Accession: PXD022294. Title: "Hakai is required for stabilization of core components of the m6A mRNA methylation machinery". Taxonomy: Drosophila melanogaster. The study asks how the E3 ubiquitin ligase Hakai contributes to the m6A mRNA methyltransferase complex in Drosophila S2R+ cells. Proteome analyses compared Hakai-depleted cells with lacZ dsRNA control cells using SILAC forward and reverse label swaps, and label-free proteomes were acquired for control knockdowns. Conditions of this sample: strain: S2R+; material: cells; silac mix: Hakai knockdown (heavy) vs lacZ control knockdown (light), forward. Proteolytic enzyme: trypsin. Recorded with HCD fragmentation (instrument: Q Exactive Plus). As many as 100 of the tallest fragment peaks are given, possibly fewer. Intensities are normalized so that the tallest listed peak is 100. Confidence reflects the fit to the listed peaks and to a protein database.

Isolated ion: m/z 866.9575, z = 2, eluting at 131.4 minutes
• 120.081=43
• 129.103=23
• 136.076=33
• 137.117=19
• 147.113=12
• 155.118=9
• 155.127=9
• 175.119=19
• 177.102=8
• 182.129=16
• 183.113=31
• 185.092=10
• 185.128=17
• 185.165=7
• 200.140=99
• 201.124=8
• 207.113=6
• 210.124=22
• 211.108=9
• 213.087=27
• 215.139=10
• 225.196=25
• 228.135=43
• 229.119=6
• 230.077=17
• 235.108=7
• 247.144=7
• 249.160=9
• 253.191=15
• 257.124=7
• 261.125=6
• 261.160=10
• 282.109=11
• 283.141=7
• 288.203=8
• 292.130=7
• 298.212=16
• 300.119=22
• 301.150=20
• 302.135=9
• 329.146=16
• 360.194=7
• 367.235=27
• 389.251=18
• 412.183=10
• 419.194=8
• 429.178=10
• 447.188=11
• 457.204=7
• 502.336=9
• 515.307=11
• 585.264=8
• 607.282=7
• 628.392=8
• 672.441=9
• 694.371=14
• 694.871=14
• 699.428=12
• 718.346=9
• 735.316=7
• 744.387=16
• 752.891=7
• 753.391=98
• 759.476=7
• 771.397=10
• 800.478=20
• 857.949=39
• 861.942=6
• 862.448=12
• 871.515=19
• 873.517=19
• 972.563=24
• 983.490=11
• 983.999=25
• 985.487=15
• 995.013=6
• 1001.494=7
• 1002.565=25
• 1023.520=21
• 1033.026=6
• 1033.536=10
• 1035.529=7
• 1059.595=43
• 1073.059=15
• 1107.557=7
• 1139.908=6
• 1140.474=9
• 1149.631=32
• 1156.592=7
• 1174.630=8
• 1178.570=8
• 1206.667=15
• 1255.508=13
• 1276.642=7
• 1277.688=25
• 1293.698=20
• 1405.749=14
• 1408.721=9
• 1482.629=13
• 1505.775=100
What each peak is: 155.127 is y1+ +K[Label:13C(6)15N(2)], 515.307 is y5+, 628.392 is y6+ +L, 699.428 is y7+ +A, 800.478 is y8+ +T, 871.515 is y9+ +A, 972.563 is y10+ +T, 1059.595 is y11+ +S, 1206.667 is y12+ +F, 1293.698 is y13+ +S, 1408.721 is y14+ +D, 1505.775 is y15+ +P, 753.391 is y15++, 228.135 is b2+ +QV, 137.117 is y1-H2O+, 744.387 is y15-H2O++, 210.124 is b2-H2O+, 211.108 is b2-NH3+, 200.140 is a2+, 857.949 is parent-H2O++, 282.109 is int PDS-H2O, 300.119 is int PDS, 447.188 is int PDSF, 120.081 is imm(F)
Best match: QVPDSFSTATALFGGVK[Label:13C(6)15N(2)]
Confidence: almost certain
Modifications: a heavy SILAC label on K17 | Formula: C72[13C]6H121N17[15N]2O25 | Calculated mass: 1731.8923 Da | Matched intensity: 43% | Cleavages seen: 12 of 16 | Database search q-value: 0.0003 | Neutral mass: 1731.900 Da | Order not shown by the fragments: Q1-V2, F13-V16